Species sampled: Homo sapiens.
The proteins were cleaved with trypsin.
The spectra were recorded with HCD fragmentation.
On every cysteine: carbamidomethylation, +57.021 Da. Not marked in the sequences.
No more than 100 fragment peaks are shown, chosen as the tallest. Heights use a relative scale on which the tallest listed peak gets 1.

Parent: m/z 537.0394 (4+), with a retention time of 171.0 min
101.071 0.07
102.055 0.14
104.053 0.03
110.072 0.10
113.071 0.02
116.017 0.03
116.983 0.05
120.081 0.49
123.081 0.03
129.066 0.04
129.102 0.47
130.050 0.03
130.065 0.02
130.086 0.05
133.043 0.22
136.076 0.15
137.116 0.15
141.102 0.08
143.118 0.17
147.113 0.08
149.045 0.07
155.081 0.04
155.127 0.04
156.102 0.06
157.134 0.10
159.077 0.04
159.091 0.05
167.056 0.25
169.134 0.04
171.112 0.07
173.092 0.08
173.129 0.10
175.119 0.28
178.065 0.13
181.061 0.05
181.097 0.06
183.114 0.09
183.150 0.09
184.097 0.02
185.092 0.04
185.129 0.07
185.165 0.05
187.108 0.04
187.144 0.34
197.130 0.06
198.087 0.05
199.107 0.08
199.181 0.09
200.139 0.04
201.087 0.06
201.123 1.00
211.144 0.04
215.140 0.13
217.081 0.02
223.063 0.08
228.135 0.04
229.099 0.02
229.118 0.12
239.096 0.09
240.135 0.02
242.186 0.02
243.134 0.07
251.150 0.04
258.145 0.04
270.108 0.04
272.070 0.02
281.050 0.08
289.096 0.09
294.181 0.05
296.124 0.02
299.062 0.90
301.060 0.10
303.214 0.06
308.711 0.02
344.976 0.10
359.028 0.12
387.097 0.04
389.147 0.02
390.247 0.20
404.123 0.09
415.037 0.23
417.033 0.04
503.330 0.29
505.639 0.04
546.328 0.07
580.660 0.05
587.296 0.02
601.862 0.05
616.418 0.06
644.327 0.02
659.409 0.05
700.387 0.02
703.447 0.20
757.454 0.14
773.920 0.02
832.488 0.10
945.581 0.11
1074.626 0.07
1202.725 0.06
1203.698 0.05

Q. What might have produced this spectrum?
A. DLCQDPTIKELESIISKR
Confidence: almost certain, 99%

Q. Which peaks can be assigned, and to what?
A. 175.119 [y(1)], 303.214 [y(2)], 390.247 [y(3)], 503.330 [y(4)], 616.418 [y(5)], 308.711 [y(5)²⁺], 703.447 [y(6)], 832.488 [y(7)], 945.581 [y(8)], 1074.626 [y(9)], 1202.725 [y(10)], 601.862 [y(10)²⁺], 757.454 [y(13)²⁺], 229.118 [b(2)], 389.147 [b(3)], 201.123 [a(2)], 404.123 [int CQD], 101.071 [immonium Q], 102.055 [immonium E], 133.043 [immonium C(cam)]

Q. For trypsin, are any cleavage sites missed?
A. 2 found, after K9 and K17.

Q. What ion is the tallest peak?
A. Peak at m/z 201.123, assigned a(2): the first 2 residues (DL), charge 1+, minus CO.

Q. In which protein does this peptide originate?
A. ADP-ribosyl cyclase/cyclic ADP-ribose hydrolase 1 (CD38, P28907), residues 252 to 269.